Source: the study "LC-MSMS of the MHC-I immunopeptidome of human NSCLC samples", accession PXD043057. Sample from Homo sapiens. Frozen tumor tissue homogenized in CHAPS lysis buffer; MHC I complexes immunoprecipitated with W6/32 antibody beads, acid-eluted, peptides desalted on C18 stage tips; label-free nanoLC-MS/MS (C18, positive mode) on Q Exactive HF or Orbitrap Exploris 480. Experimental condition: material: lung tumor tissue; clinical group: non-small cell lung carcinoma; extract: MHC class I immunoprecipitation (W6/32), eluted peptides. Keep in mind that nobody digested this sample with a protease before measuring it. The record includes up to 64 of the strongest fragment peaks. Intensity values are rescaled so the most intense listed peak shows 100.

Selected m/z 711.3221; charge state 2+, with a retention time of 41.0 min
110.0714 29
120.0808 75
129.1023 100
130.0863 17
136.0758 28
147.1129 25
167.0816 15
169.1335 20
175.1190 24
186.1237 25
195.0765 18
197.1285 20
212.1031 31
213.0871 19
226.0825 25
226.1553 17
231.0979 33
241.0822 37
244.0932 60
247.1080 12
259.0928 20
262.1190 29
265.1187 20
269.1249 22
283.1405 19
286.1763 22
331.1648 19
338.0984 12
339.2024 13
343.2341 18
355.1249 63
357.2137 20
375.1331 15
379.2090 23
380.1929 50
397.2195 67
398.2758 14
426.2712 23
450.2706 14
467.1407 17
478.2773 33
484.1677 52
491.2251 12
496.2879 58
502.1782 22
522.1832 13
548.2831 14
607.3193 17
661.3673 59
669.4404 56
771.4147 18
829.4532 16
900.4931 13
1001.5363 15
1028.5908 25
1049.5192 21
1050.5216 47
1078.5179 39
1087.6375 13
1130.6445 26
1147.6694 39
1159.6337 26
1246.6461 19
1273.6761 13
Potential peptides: {"EENEMQPNGKVF": "probable"}
PTMs: none
Formula: C60H92N16O22S
Theoretical neutral mass: 1420.6293 Da
Cleavages seen: 5 of 11
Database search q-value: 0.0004
From protein: Long-chain-fatty-acid--CoA ligase 4 (ACSL4, O60488)
Location: 104-115
Protein's organism: Homo sapiens
Neutral mass: 1420.630 Da
Residues the ladder does not order: M5-Q6, P7-N8, G9-F12
Matched peaks:
- 120.0808: imm F
- 397.2195: internal-PNGK
- 355.1249: b3-H2O
- 661.3673: y6
- 496.2879: internal-PNGKV
- 484.1677: b4-H2O
- 241.0822: b2-H2O
- 231.0979: a2
- 502.1782: b4
- 269.1249: internal-PNG
- 1049.5192: y9
- 259.0928: b2
- 375.1331: internal-NEM
- 450.2706: y4